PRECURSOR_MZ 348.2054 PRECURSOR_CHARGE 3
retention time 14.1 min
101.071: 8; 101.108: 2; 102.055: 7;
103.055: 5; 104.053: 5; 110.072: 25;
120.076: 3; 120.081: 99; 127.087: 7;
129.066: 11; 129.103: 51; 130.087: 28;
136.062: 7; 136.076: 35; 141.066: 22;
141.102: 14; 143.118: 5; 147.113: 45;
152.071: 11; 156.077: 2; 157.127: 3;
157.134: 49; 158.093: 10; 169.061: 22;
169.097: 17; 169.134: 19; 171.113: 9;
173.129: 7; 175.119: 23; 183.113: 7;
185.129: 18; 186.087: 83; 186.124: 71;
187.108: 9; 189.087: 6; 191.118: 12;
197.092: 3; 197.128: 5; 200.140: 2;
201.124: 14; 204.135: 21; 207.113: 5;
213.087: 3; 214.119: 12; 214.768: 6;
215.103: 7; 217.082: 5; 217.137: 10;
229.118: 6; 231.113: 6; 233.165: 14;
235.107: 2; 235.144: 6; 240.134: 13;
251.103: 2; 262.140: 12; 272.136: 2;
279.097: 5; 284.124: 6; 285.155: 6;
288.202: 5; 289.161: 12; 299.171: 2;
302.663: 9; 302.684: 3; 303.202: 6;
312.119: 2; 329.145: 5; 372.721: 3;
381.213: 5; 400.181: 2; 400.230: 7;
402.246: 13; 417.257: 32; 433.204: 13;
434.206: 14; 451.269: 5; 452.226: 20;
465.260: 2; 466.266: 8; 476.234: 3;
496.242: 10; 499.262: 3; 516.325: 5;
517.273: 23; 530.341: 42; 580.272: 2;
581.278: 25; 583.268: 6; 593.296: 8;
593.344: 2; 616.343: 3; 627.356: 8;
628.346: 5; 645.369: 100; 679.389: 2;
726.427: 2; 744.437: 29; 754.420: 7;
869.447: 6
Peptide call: LANVDLNRK (confident)
Chemical formula: C44H79N15O14
Monoisotopic mass: 1041.5931 Da
Precursor mass error: +1.2 ppm
Share of listed intensity explained: 33%
Bonds covered: 7 of 8
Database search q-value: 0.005
Order not fixed by the main ion series: N7-R8
Annotated peaks:
101.11	imm(K)
129.10	y(1)-18
130.09	y(1)-17
147.11	y(1)
157.13	a(2)
185.13	b(2)
285.16	int(ANV)
299.17	b(3)
329.15	int(NVD)
372.72	y(6)^2+
381.21	b(4)-17
400.18	int(ANVD)
400.23	y(3)-17
417.26	y(3)
465.26	y(8)^2+
496.24	b(5)-17
499.26	int(DLNR)
530.34	y(4)
627.36	y(5)-18
628.35	y(5)-17
645.37	y(5)
726.43	y(6)-18
744.44	y(6)

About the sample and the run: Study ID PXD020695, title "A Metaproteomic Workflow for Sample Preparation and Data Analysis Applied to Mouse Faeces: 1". Faecal microbial cells extracted in phosphate/Tween buffer, SDS lysis with bead beating, acetone/methanol precipitation, LysC/trypsin digestion, C18 StageTips; EASY-nLC 1200 with 20 cm C18 column, 113 min gradient, Q Exactive HF top-12 DDA with HCD. Conditions of this sample: organism: mouse gut metagenome; material: faeces. Protease for the digest: trypsin. Mass spectrometer: Q Exactive HF. Fragmentation method: HCD.